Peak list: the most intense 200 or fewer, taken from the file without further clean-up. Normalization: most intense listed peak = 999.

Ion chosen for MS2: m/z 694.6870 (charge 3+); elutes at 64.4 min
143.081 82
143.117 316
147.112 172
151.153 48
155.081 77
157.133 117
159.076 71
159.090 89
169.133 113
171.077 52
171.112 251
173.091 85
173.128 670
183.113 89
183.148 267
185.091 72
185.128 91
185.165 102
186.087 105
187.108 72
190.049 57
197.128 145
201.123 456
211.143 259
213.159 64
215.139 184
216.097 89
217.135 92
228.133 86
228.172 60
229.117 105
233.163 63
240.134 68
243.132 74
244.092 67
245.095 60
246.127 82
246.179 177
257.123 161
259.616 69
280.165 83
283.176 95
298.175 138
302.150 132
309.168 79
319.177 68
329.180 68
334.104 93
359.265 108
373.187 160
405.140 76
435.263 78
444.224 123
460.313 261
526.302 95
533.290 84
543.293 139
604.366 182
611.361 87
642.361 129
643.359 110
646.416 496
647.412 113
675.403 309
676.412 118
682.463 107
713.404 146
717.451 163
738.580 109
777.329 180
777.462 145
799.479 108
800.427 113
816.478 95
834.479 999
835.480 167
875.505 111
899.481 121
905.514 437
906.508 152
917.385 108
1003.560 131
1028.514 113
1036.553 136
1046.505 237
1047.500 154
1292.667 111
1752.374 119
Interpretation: GLVGPFAASMDMAGMSVTLVK
Probability: 0.99
Mods: none
Chemical formula: C91H152N22O27S3
Intensity explained: 39%
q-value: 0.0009
Source protein: DAK1 domain protein (HMP0721_0976, E6MG43)
Position in protein: 296-316
Protein's organism: Pseudoramibacter alactolyticus
Measured neutral mass: 2081.039 Da
Order not fixed by the main ion series: G1-L2, V3-A7, M10-D11, S16-V17
Annotated peaks: y8 (834.479); y6 (646.416); y9 (905.514); a2 (143.117); y4 (460.313); b2 (171.112); b11 (1046.505); y2 (246.179); y1 (147.112); y8 iso1 (835.480); int. GPFA (373.187); b11 iso1 (1047.500); b8 (713.404); y7 (777.462); y10 (1036.553); int. GPF (302.150); b7 (642.361); b9 (800.427); b7 iso1 (643.359); y3 (359.265); y8-18 (816.478); int. SMD (334.104); y2-18 (228.172)

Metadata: The study's record names Anaerostipes caccae and Pseudoramibacter alactolyticus. Conditions of this sample: material: cells; time: mid-exponential phase. Protein cleavage by trypsin. Setup: Q Exactive, HCD.